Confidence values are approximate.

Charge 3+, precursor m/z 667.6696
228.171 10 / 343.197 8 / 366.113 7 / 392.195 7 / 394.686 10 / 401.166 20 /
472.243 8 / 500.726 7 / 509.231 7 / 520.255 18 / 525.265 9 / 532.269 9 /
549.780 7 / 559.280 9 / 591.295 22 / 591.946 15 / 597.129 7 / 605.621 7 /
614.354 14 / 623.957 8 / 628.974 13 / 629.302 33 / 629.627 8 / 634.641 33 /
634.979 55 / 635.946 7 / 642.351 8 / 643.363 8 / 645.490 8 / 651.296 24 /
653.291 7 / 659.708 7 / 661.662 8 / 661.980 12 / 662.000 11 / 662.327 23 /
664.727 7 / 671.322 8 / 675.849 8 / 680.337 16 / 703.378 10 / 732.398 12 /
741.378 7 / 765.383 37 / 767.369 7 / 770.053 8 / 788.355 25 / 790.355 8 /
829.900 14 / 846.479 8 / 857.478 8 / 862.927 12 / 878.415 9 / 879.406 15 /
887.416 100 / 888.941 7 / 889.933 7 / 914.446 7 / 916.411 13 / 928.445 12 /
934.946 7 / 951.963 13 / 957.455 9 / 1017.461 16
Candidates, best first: none found
Measured neutral mass: 1999.987 Da

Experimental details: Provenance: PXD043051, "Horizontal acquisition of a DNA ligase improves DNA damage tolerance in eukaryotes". In terms of species, the sample is from Adineta vaga. The protease here was trypsin. Instrument for these spectra: timsTOF Pro.